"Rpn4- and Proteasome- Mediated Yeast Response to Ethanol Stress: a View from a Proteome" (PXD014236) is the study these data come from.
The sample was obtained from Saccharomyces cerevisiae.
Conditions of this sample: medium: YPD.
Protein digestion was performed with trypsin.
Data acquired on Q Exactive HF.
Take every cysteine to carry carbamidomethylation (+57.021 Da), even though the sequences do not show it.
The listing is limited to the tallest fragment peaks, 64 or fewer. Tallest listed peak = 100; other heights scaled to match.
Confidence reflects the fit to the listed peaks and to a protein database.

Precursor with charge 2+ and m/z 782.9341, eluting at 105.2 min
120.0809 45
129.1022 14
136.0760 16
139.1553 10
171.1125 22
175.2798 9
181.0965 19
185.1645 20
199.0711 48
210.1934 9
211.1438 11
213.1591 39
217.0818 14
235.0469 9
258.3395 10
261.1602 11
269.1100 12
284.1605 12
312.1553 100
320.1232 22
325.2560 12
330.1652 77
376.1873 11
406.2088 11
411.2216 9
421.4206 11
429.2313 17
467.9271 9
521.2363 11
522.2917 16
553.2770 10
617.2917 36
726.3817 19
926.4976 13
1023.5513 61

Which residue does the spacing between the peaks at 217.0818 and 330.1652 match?
Gap of 113.0834 observed, consistent with residue mass 113.0841 for leucine or isoleucine (L/I).

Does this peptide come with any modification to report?
No modification to report.

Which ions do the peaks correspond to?
120.08 is Imm-F | 129.10 is y1-H2O | 185.16 is IV-CO internal | 199.07 is b2-H2O | 211.14 is LP internal | 213.16 is IV internal | 217.08 is b2 | 261.16 is FI internal | 312.16 is b3-H2O | 320.12 is GFD internal | 330.17 is b3 | 376.19 is DFI internal | 411.22 is b4-H2O | 429.23 is b4 | 522.29 is y4 | 617.29 is PTVGFD internal | 726.38 is y6 | 926.50 is y8 | 1023.55 is y9

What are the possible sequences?
ESIVLPTVGFDFIK
Match confidence: very strong, 99%

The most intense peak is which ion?
m/z 312.1553 corresponds to b3-H2O, i.e. the first 3 residues (ESI), charge 1+ after loss of water.

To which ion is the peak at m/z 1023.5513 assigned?
m/z 1023.5513 is due to y9, that is, the last 9 residues (PTVGFDFIK), charge 1+.

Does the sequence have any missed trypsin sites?
None present.

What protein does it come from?
Nucleoporin NUP1 (NUP1, P20676), residues 327 to 340.